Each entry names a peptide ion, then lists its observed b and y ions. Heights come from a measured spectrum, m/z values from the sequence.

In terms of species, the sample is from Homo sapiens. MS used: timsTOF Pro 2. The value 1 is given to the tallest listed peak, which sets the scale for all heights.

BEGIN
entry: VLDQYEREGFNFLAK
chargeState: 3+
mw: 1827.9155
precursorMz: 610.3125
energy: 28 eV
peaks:
mz=456.245 int=0.30 "b4"
mz=478.302 int=0.59 "y4"
mz=592.345 int=0.16 "y5"
mz=605.814 int=0.71 "y10 2+"
mz=687.346 int=0.75 "y11 2+"
mz=751.375 int=0.60 "y12 2+"
mz=796.435 int=0.45 "y7"
mz=808.889 int=1.00 "y13 2+"
mz=865.431 int=0.74 "y14 2+"
mz=904.452 int=0.32 "b7"
END

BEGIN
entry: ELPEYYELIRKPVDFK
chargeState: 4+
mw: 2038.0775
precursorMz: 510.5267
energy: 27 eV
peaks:
mz=294.181 int=0.54 "y2"
mz=367.216 int=0.93 "y6 2+"
mz=409.208 int=1.00 "y3"
mz=501.808 int=0.81 "y8 2+"
mz=558.350 int=0.89 "y9 2+"
mz=605.329 int=0.40 "y5"
mz=622.872 int=0.81 "y10 2+"
mz=704.403 int=0.89 "y11 2+"
mz=785.935 int=0.89 "y12 2+"
mz=850.456 int=0.77 "y13 2+"
mz=1115.693 int=0.64 "y9"
END

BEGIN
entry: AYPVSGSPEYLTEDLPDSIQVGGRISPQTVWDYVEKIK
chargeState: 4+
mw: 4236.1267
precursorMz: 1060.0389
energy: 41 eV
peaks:
mz=431.229 int=0.76 "b4"
mz=518.261 int=0.36 "b5"
mz=540.790 int=0.75 "y8 2+"
mz=575.282 int=0.39 "b6"
mz=662.314 int=1.00 "b7"
mz=779.466 int=0.54 "y6"
mz=894.493 int=0.16 "y7"
mz=1080.572 int=0.40 "y8"
mz=1102.097 int=0.42 "y19 2+"
mz=1266.616 int=0.26 "b24 2+"
mz=1280.688 int=0.45 "y10"
mz=1308.195 int=0.65 "y23 2+"
mz=1422.250 int=0.95 "y25 2+"
END